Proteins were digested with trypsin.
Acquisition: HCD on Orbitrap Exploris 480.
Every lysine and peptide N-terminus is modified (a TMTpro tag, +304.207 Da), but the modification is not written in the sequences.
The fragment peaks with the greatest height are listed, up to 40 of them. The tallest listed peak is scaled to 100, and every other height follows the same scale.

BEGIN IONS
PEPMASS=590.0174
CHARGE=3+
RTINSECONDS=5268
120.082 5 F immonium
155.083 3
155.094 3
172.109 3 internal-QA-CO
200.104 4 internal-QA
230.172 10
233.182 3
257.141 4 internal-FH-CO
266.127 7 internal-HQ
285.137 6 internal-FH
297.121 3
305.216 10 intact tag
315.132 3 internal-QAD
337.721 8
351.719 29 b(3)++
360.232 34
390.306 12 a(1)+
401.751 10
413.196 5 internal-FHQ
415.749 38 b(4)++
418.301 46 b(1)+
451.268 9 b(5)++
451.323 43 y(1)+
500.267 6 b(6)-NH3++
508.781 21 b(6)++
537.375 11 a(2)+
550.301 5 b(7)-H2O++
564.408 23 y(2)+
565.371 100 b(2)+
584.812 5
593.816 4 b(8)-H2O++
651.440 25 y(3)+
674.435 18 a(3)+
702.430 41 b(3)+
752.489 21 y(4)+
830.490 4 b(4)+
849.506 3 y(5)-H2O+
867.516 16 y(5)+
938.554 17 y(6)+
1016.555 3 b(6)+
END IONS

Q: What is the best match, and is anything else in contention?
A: IFHQADTSLK
Match confidence: confident
Other candidates: none in contention

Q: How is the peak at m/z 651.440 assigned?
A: What appears at m/z 651.440 is y(3)+, namely the last 3 residues (SLK), charge 1+.